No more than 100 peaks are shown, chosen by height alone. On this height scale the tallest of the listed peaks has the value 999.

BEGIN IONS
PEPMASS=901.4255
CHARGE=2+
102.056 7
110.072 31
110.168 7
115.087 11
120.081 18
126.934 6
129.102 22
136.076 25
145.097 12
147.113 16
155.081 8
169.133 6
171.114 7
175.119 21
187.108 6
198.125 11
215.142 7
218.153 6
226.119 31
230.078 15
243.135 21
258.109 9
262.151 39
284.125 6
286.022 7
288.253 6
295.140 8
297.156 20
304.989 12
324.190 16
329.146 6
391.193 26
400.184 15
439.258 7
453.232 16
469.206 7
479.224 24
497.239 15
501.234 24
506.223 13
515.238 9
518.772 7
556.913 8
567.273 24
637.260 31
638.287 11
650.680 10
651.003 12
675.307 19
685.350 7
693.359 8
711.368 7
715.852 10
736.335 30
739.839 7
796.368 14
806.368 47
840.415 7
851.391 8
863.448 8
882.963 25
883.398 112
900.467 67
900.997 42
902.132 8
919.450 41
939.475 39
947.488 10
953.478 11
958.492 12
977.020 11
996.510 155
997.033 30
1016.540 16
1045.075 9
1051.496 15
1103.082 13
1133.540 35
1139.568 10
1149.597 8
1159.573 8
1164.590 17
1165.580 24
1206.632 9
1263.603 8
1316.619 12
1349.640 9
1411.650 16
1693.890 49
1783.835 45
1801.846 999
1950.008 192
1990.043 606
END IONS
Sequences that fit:
1. (pyro)-QVLESEHIFVMDESR (99%)
Mods: cyclisation to pyroglutamate on the N-terminus
Elemental formula: C78H120N20O27S
Theoretical neutral mass: 1800.8352 Da
Mass error: +0.7 ppm
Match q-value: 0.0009
From protein: Homoserine O-acetyltransferase (metAA, P54167)
Protein's organism: Bacillus subtilis
Neutral mass: 1800.836 Da
Order taken from the database: Q1-V2, S5-E6
Fragment annotation: [(102.056, "immonium E"), (110.072, "immonium H"), (120.081, "immonium F"), (175.119, "y1"), (262.151, "y2"), (324.190, "b3"), (391.193, "y3"), (453.232, "b4"), (506.223, "y4"), (567.273, "y9++"), (637.260, "y5"), (675.307, "y11++"), (736.335, "y6"), (739.839, "y12++"), (796.368, "y13++"), (806.368, "b7"), (883.398, "y7"), (919.450, "b8"), (1133.540, "y9"), (1165.580, "b10"), (1411.650, "b12"), (1801.846, "precursor")]

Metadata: The sample derives from Bacillus subtilis subsp. subtilis str. 168. Recorded for this sample: strain: 168. Proteolytic enzyme: trypsin. The instrument in this experiment was Q Exactive.